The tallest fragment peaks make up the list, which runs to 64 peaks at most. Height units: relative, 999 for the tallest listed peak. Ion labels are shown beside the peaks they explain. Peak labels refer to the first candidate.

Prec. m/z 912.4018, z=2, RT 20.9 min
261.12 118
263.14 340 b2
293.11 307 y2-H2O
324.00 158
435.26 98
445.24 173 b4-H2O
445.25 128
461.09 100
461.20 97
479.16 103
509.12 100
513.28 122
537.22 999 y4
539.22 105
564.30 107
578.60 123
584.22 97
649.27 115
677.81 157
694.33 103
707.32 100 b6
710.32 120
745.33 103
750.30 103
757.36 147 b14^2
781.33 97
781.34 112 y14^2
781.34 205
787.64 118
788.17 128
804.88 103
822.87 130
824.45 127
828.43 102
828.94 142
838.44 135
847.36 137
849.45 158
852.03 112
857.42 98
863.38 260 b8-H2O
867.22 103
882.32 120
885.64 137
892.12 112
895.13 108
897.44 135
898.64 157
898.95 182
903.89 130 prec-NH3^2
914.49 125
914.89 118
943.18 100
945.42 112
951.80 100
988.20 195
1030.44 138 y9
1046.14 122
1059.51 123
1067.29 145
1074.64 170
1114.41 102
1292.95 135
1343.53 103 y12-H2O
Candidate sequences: {"VYSIEDSSPHATPEEY": "90%"}
Mods: none; Molecular formula: C80H114N18O31; Monoisotopic mass: 1822.7897 Da; Precursor error: -0.4 ppm; Protein: Peroxisomal carnitine O-octanoyltransferase (Crot, Q9DC50); Position in protein: 275-290; Protein's organism: Mus musculus; Order not shown by the fragments: V1-Y2, S3-D6, S8-T12, P13-E14, E15-Y16

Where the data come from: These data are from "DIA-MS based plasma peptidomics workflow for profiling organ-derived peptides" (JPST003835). Species of origin: Mus musculus. Enzyme: none (no digestion step). Which instrument? timsTOF HT.